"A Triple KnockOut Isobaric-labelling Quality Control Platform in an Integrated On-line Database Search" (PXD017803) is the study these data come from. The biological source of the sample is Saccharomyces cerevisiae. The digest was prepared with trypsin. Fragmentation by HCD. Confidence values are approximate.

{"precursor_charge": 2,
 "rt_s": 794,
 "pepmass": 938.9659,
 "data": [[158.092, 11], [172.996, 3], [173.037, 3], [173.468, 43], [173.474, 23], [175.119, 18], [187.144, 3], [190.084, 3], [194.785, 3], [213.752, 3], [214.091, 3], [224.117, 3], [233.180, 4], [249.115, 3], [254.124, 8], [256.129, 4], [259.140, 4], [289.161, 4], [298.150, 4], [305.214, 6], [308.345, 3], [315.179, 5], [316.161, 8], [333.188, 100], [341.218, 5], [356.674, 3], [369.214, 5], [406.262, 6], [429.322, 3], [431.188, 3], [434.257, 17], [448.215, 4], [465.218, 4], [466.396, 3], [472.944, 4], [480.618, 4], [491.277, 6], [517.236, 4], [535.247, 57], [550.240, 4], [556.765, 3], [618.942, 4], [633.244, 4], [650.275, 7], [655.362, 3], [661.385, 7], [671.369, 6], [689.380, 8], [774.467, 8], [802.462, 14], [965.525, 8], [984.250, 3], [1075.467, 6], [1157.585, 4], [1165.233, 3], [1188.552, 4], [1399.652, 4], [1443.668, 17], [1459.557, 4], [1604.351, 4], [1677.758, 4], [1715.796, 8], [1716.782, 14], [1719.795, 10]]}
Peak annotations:
- y(1), 175.119
- y(3), 333.188
- y(4), 448.215
- y(5), 535.247
- y(6), 650.275
- y(9), 1075.467
- y(10), 1188.552
- y(13), 1443.668
- b(1), 434.257
- b(2), 491.277
- b(4), 689.380
- b(5), 802.462
- b(6), 965.525
- y(1)-NH3, 158.092
- y(2)-NH3, 259.140
- y(3)-H2O, 315.179
- y(3)-NH3, 316.161
- y(4)-NH3, 431.188
- y(5)-H2O, 517.236
- y(6)-NH3, 633.244
- b(4)-H2O, 671.369
- a(1), 406.262
- a(4), 661.385
- a(5), 774.467
- int(GPT), 256.129
- int(GPTI), 369.214
- cleaved tag, 305.214
Candidate: [iTRAQ8plex]-EGPTIYYVDSDGTR [99%]
Modifications: an iTRAQ 8-plex tag on the N-terminus
Monoisotopic mass: 1875.9157 Da
Intensity explained: 62%
Bond coverage: 10 of 13
Protein: Proteasome subunit beta type-5 (PRE2, P30656)
Protein's organism: Saccharomyces cerevisiae
Measured neutral mass: 1875.917 Da